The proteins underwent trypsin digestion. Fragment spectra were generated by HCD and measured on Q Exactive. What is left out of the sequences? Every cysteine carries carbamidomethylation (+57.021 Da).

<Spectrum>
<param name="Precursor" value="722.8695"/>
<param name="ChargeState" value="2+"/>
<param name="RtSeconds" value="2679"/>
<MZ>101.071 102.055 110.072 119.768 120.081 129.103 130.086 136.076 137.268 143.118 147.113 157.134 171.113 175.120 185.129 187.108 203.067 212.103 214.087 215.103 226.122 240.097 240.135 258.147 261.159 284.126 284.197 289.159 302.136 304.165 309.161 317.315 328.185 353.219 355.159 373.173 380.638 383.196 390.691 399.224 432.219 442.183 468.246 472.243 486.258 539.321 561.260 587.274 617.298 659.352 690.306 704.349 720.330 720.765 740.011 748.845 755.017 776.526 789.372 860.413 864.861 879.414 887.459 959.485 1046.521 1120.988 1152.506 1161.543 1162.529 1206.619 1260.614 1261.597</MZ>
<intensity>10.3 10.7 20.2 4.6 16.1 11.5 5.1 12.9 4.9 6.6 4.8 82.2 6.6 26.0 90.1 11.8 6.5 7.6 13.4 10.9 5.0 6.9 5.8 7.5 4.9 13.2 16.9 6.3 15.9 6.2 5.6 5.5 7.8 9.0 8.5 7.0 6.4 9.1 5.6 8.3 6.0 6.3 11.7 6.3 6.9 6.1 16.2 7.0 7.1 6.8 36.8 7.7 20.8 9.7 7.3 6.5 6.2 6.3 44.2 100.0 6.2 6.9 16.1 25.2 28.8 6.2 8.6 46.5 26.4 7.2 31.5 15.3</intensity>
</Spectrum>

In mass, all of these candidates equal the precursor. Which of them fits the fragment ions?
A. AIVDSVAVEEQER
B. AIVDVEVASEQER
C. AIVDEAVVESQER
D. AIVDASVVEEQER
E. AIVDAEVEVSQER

A. Number of matched b and y ions: 15 for A, 10 for B, 9 for C, 12 for D and 9 for E.

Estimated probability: 99%
Peak annotations: 860.413 -> y7; 185.129 -> b2; 157.134 -> a2; 1161.543 -> y10; 789.372 -> y6; 690.306 -> y5; 1260.614 -> y11; 1046.521 -> y9; 175.120 -> y1; 959.485 -> y8; 284.197 -> b3; 561.260 -> y4; 302.136 -> internal-VDS; 284.126 -> internal-VDS-H2O; 187.108 -> internal-SV; 468.246 -> b5-H2O; 215.103 -> internal-VD; 102.055 -> E immonium; 101.071 -> Q immonium; 399.224 -> b4; 328.185 -> internal-IVD; 258.147 -> internal-SVA; 373.173 -> internal-DSVA; 486.258 -> b5; 143.118 -> internal-VA-CO; 171.113 -> internal-VA; 203.067 -> internal-DS; 304.165 -> y2; 432.219 -> y3; 240.135 -> internal-SVA-H2O